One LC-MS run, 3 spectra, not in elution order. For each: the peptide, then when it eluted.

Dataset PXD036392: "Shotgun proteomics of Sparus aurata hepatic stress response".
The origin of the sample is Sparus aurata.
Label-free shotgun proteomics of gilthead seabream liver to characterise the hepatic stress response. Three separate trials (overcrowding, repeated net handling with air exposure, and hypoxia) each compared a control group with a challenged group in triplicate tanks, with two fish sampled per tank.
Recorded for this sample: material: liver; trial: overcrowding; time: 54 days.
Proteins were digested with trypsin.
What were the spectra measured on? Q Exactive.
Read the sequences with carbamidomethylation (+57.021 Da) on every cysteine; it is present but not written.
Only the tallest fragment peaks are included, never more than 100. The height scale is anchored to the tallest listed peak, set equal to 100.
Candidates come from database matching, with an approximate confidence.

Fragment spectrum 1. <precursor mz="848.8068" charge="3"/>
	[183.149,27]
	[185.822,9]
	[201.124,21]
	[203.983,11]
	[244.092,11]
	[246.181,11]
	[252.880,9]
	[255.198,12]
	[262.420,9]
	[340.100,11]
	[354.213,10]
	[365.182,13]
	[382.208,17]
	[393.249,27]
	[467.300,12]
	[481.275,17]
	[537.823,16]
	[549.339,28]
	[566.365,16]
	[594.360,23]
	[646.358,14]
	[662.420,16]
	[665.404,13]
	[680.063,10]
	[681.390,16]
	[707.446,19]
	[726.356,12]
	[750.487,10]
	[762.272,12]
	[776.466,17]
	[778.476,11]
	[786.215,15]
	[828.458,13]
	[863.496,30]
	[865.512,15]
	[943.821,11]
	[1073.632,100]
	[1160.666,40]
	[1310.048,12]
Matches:
#1 LPNGLVIASLENYSPLSNIGVFVK (prob. 99%)
Fragment annotation: 1073.632: y10 | 1160.666: y11 | 863.496: y8 | 549.339: y5 | 393.249: y3 | 183.149: a2 | 594.360: b6 | 201.124: internal-SL | 707.446: b7 | 382.208: b4 | 776.466: y7 | 481.275: internal-PNGLV | 662.420: y6 | 566.365: a6 | 865.512: b9 | 365.182: b4-NH3 | 778.476: b8 | 244.092: internal-EN | 246.181: y2 | 750.487: a8 | 354.213: a4
Elution time: 148.1 minutes

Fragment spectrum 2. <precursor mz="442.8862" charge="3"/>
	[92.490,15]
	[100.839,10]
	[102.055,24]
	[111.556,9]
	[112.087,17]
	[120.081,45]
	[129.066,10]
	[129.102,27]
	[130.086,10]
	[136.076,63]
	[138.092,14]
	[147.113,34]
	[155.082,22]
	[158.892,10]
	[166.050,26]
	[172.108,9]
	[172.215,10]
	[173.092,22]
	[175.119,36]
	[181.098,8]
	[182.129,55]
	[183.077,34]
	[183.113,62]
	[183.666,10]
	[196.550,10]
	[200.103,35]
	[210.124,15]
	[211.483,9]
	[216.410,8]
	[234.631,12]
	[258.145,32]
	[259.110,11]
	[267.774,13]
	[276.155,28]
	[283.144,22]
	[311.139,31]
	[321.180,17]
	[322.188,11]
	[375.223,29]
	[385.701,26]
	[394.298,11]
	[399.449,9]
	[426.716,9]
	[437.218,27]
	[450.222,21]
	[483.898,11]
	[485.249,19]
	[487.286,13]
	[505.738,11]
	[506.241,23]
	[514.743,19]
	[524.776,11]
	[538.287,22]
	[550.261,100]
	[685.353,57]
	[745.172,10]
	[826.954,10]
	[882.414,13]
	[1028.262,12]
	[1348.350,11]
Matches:
#1 QVAEEERYFR (prob. 99%)
Fragment annotation: 550.261: y8^2+ | 136.076: Y immonium | 120.081: F immonium | 175.119: y1 | 385.701: y5^2+ | 102.055: E immonium | 450.222: y6^2+ | 485.249: y3 | 514.743: y7^2+ | 112.087: R-NH3 immonium | 321.180: y4^2+ | 210.124: b2-H2O | 882.414: y6-NH3 | 505.738: y7-H2O^2+ | 322.188: y2
Elution time: 34.9 minutes

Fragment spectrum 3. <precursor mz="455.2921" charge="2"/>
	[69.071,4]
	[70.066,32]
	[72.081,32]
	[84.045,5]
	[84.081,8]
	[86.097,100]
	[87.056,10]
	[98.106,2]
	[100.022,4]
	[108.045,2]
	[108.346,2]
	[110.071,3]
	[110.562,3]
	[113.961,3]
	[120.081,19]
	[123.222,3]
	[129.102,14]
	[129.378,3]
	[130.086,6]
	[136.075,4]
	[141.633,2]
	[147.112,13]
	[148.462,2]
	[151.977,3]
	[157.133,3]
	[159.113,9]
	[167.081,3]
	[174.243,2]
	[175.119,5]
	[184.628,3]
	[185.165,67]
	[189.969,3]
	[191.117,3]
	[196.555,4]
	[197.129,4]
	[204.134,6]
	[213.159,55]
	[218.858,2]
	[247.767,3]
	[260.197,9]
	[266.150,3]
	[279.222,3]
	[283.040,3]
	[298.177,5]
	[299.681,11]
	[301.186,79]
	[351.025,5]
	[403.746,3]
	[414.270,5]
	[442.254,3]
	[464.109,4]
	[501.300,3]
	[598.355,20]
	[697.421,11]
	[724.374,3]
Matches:
#1 IVVPSLPGK (prob. 99%)
Fragment annotation: 86.097: L/I immonium | 301.186: y3 | 185.165: a2 | 213.159: b2 | 70.066: P immonium | 72.081: V immonium | 598.355: y6 | 129.102: y1-H2O | 147.112: y1 | 299.681: y6^2+ | 697.421: y7 | 84.081: K-NH3 immonium | 204.134: y2 | 130.086: y1-NH3 | 298.177: internal-PSL | 414.270: y4 | 197.129: internal-VP | 501.300: y5
Elution time: 69.5 minutes